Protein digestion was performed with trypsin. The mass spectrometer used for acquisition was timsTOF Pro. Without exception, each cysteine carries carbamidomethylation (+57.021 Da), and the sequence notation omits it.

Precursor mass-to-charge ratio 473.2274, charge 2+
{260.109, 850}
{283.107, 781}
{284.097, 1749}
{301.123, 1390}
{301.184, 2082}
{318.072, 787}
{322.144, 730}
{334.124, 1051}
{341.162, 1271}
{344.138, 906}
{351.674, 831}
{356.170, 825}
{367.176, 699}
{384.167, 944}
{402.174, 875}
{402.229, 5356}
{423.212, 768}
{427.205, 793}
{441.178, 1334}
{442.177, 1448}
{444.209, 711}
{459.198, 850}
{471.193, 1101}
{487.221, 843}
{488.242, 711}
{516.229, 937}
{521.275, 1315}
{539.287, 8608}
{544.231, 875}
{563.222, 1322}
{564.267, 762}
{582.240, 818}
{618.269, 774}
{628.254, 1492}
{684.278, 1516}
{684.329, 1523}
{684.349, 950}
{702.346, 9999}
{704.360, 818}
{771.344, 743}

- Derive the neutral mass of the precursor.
  944.440 Da = 2 × (m/z − 1.00728).

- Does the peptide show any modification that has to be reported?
  No, nothing to report.

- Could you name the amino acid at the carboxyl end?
  That is lysine (K).

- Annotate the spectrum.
  y3 = 301.184; y4 = 402.229; y5 = 539.287; y6 = 702.346; y6++ = 351.674; y5-H2O = 521.275; b6-H2O = 684.278; int. YH = 301.123; int. YHT = 402.174

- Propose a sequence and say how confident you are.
  GWYHTGPK
Confidence: 99%

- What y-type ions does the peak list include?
  y3, y4, y5 and y6.

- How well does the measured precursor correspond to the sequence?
  The deviation from the calculated m/z of 473.2325 is -10.8 ppm.

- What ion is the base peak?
  Ion: y6. m/z: 702.346. Corresponds to the last 6 residues (YHTGPK), charge 1+.